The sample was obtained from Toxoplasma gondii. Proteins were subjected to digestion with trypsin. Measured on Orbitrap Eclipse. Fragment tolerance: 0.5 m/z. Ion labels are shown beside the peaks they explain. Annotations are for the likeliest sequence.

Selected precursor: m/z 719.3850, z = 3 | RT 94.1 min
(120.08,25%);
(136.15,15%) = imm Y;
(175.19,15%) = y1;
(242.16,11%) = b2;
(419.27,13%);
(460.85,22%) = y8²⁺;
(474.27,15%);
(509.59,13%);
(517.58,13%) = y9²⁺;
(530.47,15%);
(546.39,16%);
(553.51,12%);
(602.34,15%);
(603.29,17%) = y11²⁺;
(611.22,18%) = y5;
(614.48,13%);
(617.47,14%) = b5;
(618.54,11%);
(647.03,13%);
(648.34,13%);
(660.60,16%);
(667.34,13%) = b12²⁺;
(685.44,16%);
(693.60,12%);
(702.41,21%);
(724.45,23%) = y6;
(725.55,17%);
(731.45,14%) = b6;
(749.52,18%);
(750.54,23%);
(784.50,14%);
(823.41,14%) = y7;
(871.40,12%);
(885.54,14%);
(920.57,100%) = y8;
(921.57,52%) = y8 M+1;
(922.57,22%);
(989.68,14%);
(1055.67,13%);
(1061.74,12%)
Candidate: IQYVLNGYTALPVLEGYSR
Estimated confidence: 0.99
Elemental formula: C100H154N24O29
Calculated monoisotopic mass: 2155.1314 Da
Precursor error: +0.8 ppm
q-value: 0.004
Protein: Uncharacterized protein (TGME49_309760, A0A125YL18)
Species: Toxoplasma gondii
Stretches of unproven order: I1-Q2, Y3-L5, G7-Y8, T9-A10, E15-S18